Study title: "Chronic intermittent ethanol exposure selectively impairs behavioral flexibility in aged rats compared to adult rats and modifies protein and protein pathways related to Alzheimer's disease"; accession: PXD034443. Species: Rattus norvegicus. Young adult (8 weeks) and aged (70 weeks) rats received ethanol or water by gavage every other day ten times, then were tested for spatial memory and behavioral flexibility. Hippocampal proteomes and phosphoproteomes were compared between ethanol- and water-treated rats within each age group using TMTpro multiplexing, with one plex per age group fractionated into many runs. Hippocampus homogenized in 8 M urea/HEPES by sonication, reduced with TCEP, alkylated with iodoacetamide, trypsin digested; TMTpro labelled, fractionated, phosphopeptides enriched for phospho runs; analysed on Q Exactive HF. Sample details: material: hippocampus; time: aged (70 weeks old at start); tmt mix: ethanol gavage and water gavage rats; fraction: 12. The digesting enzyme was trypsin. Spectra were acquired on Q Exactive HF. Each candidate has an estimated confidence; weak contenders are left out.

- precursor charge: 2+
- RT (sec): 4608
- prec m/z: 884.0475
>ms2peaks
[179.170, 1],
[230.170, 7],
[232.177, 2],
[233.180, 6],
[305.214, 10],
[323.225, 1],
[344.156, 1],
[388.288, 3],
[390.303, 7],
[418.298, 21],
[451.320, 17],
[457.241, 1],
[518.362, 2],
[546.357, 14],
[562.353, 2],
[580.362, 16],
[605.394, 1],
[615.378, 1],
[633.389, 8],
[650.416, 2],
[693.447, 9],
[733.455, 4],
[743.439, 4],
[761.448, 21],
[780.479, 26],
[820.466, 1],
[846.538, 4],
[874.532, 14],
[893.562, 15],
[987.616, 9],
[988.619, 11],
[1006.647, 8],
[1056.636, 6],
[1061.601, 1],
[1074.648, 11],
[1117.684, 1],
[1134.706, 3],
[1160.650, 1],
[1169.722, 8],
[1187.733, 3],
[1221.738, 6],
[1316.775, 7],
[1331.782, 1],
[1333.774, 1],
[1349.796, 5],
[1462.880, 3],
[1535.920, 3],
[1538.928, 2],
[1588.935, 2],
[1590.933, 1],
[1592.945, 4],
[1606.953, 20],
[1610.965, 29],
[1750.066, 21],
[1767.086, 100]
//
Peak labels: 451.320 -> y1; 580.362 -> y2; 693.447 -> y3; 780.479 -> y4; 893.562 -> y5; 1006.647 -> y6; 1134.706 -> y7; 1221.738 -> y8; 1349.796 -> y9; 418.298 -> b1; 546.357 -> b2; 633.389 -> b3; 761.448 -> b4; 874.532 -> b5; 987.616 -> b6; 1074.648 -> b7; 1187.733 -> b8; 1316.775 -> b9; 562.353 -> y2-H2O; 1117.684 -> y7-NH3; 1331.782 -> y9-H2O; 615.378 -> b3-H2O; 743.439 -> b4-H2O; 1056.636 -> b7-H2O; 1169.722 -> b8-H2O; 390.303 -> a1; 518.362 -> a2; 605.394 -> a3; 733.455 -> a4; 846.538 -> a5; 1767.086 -> precursor; 344.156 -> internal QSQ; 457.241 -> internal QSQL; 305.214 -> intact tag; 988.619 -> b6 isotope
Candidate: (+304.21)-LQSQLLSIEK(+304.21) (prob. 50%); alternatively (+304.21)-LQSQLLSLEK(+304.21) (prob. 50%)